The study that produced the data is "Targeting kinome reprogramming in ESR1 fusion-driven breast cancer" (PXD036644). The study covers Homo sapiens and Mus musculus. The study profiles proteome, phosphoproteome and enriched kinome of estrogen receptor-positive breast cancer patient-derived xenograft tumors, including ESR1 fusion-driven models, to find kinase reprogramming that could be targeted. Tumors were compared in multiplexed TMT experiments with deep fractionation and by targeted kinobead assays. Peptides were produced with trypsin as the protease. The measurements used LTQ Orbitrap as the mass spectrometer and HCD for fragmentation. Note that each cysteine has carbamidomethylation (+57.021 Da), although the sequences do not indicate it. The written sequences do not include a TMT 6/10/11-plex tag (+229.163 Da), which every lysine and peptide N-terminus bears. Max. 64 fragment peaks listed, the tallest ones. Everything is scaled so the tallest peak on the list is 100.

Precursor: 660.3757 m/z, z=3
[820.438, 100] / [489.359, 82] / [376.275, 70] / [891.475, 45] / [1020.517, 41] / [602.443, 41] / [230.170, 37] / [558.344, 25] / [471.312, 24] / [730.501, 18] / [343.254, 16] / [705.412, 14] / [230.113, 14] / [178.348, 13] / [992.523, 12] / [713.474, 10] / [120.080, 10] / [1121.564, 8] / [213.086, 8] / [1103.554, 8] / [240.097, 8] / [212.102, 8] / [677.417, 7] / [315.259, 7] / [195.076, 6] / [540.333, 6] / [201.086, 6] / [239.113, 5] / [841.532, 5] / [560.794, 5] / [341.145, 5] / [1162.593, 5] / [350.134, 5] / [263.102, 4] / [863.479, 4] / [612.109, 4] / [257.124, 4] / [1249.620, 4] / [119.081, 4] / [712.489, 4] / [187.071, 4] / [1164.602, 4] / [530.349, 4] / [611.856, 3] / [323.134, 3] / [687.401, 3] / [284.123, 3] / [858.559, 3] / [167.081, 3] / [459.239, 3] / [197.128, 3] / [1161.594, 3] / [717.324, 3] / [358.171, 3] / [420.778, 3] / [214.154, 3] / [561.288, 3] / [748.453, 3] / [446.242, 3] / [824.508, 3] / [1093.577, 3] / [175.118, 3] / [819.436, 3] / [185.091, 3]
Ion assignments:
120.080,F immonium
187.071,int. DA
201.086,int. AE
212.102,int. TQ-H2O
230.113,int. TQ
230.170,intact tag
257.124,int. QQ
263.102,int. FD
315.259,a1
343.254,b1
350.134,int. SFD
358.171,int. TQQ
376.275,y1
471.312,b2
489.359,y2
530.349,a3
540.333,b3-H2O
558.344,b3
602.443,y3
677.417,a4
687.401,b4-H2O
705.412,b4
712.489,y4-H2O
713.474,y4-NH3
730.501,y4
820.438,b5
841.532,y5-NH3
858.559,y5
863.479,a6
891.475,b6
992.523,a7
1020.517,b7
1093.577,a8
1103.554,b8-H2O
1121.564,b8
1249.620,b9
Suggested sequence: IQSFDAETQQLLK [almost certain, 99%]
Formula: C83[13C]8H149N19[15N]2O27; Intensity explained: 85%; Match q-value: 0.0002; Stretches of unproven order: none